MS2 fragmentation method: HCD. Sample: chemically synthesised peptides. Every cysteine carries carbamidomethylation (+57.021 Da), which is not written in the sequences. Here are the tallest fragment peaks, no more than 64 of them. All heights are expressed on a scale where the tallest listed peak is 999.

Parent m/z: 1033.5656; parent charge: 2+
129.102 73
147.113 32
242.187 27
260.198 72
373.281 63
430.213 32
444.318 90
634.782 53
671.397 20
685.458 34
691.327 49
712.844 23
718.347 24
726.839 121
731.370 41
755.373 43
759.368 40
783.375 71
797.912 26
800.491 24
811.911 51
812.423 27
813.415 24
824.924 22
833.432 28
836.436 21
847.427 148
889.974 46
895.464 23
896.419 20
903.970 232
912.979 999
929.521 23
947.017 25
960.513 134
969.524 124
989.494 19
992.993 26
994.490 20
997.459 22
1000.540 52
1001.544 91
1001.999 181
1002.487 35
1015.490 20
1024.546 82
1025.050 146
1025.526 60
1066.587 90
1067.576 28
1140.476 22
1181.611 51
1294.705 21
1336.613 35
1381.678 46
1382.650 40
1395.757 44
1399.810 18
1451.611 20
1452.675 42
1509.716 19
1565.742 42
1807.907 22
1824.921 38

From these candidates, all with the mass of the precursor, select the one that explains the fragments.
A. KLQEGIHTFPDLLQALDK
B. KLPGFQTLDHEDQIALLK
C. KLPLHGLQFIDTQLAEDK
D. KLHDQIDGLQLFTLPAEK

KLPGFQTLDHEDQIALLK, choice B. Count of matched b and y ions: 7 for A, 24 for B, 6 for C and 6 for D.

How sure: 0.99
Assigned peaks:
129.102 → y1-H2O
147.113 → y1
242.187 → b2
260.198 → y2
373.281 → y3
444.318 → y4
671.397 → b6
685.458 → y6
755.373 → b13++
800.491 → y7
811.911 → b14++
847.427 → b15++
895.464 → b16-NH3++
903.970 → b16++
912.979 → y16++
929.521 → y8
960.513 → b17++
969.524 → y17++
1000.540 → b9
1024.546 → parent-H2O++
1025.050 → parent-NH3++
1066.587 → y9
1181.611 → y10
1294.705 → y11
1381.678 → b12
1395.757 → y12
1509.716 → b13
1807.907 → y16-NH3
1824.921 → y16